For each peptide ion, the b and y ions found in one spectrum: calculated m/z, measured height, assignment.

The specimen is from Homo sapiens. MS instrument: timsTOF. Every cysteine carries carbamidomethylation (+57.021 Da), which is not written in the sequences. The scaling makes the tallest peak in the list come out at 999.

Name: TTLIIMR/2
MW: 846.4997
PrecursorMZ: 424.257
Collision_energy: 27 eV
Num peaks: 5
306.16 338 y2
419.24 644 y3
532.33 999 y4
645.41 828 y5
746.46 338 y6

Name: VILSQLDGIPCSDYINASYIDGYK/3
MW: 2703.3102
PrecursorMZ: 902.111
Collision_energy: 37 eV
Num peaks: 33
310.18 334 y2
326.24 316 b3
367.20 226 y3
413.28 226 b4
482.22 733 y4
515.75 345 y9(2+)
541.33 255 b5
572.29 639 y10(2+)
595.31 201 y5
653.82 385 y11(2+)
654.42 374 b6
711.33 496 y12(2+)
754.85 367 y13(2+)
758.37 183 y6
769.45 309 b7
826.47 367 b8
834.86 420 y14(2+)
845.40 251 y7
883.39 945 y15(2+)
916.44 560 y8
939.55 618 b9
939.93 420 y16(2+)
1025.96 359 y18(2+)
1030.48 999 y9
1082.50 216 y19(2+)
1143.57 119 y10
1146.53 165 y20(2+)
1190.04 262 y21(2+)
1196.63 198 b11
1246.59 277 y22(2+)
1306.63 126 y11
1398.69 302 b13
1421.66 345 y12

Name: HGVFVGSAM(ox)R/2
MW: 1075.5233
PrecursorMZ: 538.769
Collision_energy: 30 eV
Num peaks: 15
195.09 696 b2
294.16 448 b3
393.19 503 y3
441.22 758 b4
480.22 544 y4
537.24 648 y5
540.29 317 b5
597.31 344 b6
636.31 289 y6
684.35 310 b7
755.38 372 b8
783.38 648 y7
882.45 882 y8
902.42 586 b9
939.47 999 y9

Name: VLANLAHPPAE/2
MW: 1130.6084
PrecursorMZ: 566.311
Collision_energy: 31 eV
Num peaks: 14
213.16 262 b2
316.15 421 y3
398.24 188 b4
413.20 640 y4
511.32 130 b5
550.26 193 y5
582.36 132 b6
621.30 226 y6
719.42 106 b7
734.38 390 y7
848.43 243 y8
919.46 999 y9
984.56 84 b10
1032.55 166 y10

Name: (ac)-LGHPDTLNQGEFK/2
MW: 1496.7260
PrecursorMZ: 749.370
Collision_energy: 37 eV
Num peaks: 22
213.12 107 b2
294.18 283 y2
350.18 999 b3
423.22 105 y3
447.24 67 b4
480.25 131 y4
562.26 153 b5
608.30 216 y5
663.31 134 b6
722.35 314 y6
776.39 114 b7
835.43 55 y7
890.44 72 b8
936.48 144 y8
1018.50 195 b9
1051.51 114 y9
1075.52 73 b10
1148.56 630 y10
1204.56 83 b11
1285.62 122 y11
1342.64 48 y12
1351.63 42 b12

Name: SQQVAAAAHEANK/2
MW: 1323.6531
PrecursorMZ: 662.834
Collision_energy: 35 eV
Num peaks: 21
216.10 229 b2
261.16 383 y2
332.19 142 y3
344.16 277 b3
443.22 293 b4
461.24 135 y4
514.26 361 b5
585.30 222 b6
598.29 235 y5
656.34 119 b7
669.33 180 y6
727.37 216 b8
740.37 999 y7
811.41 412 y8
864.43 164 b9
882.44 493 y9
981.51 222 y10
993.47 148 b10
1064.51 248 b11
1109.57 139 y11
1178.55 161 b12

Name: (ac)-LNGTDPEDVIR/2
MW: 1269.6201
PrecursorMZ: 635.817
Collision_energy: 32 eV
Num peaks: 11
270.14 479 b2
387.27 387 y3
502.30 237 y4
543.24 774 b5
631.34 410 y5
728.39 999 y6
843.42 271 y7
944.47 300 y8
983.43 519 b9
1001.49 427 y9
1115.53 364 y10

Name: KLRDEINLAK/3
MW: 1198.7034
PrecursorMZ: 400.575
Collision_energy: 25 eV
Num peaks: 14
331.23 642 y3
378.22 706 b6(2+)
398.29 342 b3
435.25 999 b7(2+)
445.28 442 y4
479.77 564 y8(2+)
513.31 763 b4
536.31 885 y9(2+)
558.36 364 y5
642.36 599 b5
687.40 357 y6
755.44 392 b6
802.43 414 y7
869.48 542 b7

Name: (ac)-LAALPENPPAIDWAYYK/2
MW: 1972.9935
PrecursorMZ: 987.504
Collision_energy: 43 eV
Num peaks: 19
227.14 559 b2
298.18 999 b3
310.18 356 y2
411.26 854 b4
473.24 454 y3
508.31 356 b5
544.28 109 y4
730.36 153 y5
751.40 218 b7
845.38 330 y6
848.45 258 b8
958.47 98 y7
1029.50 243 y8
1126.56 149 y9
1129.63 182 b11
1223.61 523 y10
1337.65 171 y11
1466.70 280 y12
1563.75 251 y13

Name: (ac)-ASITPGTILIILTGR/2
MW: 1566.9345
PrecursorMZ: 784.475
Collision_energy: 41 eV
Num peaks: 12
314.17 413 b3
415.22 561 b4
446.27 520 y4
559.36 586 y5
672.44 281 y6
783.42 694 b8
785.52 677 y7
898.61 305 y8
999.66 330 y9
1056.68 438 y10
1153.73 999 y11
1254.78 388 y12

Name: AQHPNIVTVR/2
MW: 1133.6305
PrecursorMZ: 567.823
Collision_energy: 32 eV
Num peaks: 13
274.19 128 y2
337.16 489 b3
375.24 126 y3
434.21 173 b4
474.30 167 y4
548.26 107 b5
587.39 192 y5
661.34 70 b6
701.43 145 y6
760.41 126 b7
798.48 999 y7
861.46 111 b8
935.54 339 y8